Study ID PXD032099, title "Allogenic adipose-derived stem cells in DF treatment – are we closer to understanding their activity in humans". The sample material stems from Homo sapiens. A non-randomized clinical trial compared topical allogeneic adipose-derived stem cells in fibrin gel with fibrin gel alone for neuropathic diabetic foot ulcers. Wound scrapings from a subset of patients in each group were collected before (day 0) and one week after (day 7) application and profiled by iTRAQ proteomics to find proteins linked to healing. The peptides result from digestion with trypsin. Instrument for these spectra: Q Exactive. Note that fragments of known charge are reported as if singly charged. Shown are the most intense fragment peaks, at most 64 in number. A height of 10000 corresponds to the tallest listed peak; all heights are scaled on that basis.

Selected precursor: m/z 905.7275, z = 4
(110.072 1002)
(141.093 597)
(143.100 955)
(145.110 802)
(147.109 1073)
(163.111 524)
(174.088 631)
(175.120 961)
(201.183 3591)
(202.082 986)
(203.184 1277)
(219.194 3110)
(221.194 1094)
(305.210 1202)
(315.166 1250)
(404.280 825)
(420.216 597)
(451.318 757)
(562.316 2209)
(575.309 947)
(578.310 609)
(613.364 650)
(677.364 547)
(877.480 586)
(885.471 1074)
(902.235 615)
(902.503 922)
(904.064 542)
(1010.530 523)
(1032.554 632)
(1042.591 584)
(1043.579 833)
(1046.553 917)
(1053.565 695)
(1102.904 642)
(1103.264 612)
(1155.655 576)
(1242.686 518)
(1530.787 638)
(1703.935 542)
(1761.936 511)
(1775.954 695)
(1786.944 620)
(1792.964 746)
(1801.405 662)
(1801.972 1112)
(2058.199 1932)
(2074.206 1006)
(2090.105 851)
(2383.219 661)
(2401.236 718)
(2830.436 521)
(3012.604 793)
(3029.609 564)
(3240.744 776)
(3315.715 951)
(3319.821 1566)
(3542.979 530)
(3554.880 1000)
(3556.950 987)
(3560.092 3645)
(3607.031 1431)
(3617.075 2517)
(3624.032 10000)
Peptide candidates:
1. NSLFEYQK(+304.21)NNK(+304.21)DSHSLTTNIM(+15.99)EILR: leaning
Measured neutral mass: 3618.881 Da
Peak identities: y1 (175.120), y5 (677.364), y13 (1530.787), y20 (3029.609), y20³⁺ (1010.530), y21³⁺ (1053.565), b2 (202.082), b3 (315.166), b12 (2090.105), b15 (2401.236), b19 (2830.436), y5-CH4SO (613.364), y9-CH4SO (1042.591), y20-NH3 (3012.604), b15-H2O (2383.219), b23-NH3 (3315.715), a2 (174.088), Imm-H (110.072), whole tag (305.210)